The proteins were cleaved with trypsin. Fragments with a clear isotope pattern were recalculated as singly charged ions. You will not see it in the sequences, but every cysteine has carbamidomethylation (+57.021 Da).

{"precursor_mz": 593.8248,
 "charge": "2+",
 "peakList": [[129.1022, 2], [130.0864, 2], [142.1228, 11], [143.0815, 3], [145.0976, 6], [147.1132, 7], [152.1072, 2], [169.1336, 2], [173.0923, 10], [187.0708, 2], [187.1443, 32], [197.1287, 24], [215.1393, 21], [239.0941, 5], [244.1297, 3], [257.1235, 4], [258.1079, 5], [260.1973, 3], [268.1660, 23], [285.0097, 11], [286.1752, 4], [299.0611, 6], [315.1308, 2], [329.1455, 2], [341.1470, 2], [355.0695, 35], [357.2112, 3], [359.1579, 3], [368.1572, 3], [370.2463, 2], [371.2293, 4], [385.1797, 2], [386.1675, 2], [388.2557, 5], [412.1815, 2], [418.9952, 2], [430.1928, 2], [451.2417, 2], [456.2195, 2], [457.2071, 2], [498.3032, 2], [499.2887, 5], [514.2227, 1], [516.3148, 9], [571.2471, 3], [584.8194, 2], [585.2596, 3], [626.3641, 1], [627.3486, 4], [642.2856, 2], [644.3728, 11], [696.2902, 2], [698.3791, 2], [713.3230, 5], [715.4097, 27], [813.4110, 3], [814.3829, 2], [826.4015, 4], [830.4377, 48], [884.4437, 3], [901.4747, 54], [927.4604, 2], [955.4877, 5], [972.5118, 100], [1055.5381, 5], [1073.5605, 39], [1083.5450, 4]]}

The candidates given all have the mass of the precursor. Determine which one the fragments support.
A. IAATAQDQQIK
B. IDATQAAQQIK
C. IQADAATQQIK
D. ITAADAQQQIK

D fits best. How many b and y ions match? 8 for A, 6 for B, 6 for C and 15 for D.

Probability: 0.99
Marked peaks: {"972.5118": "y9", "901.4747": "y8", "830.4377": "y7", "1073.5605": "y10", "187.1443": "a2", "715.4097": "y6", "197.1287": "b2-H2O", "268.1660": "b3-H2O", "215.1393": "b2", "644.3728": "y5", "173.0923": "internal TA", "516.3148": "y4", "147.1132": "y1", "145.0976": "internal TA-CO", "388.2557": "y3", "499.2887": "y4-NH3", "258.1079": "internal AAD", "955.4877": "y9-NH3", "627.3486": "y5-NH3", "371.2293": "y3-NH3", "286.1752": "b3", "257.1235": "internal QQ", "244.1297": "internal TAA", "143.0815": "internal AA", "884.4437": "y8-NH3", "260.1973": "y2", "813.4110": "y7-NH3", "359.1579": "internal TAAD", "357.2112": "b4", "315.1308": "internal DAQ", "370.2463": "y3-H2O", "130.0864": "y1-NH3", "498.3032": "y4-H2O", "698.3791": "y6-NH3", "451.2417": "y8^2", "329.1455": "internal AADA", "129.1022": "y1-H2O", "927.4604": "b9", "456.2195": "internal AQQQ", "187.0708": "internal AD", "584.8194": "parent-H2O^2", "386.1675": "internal ADAQ"}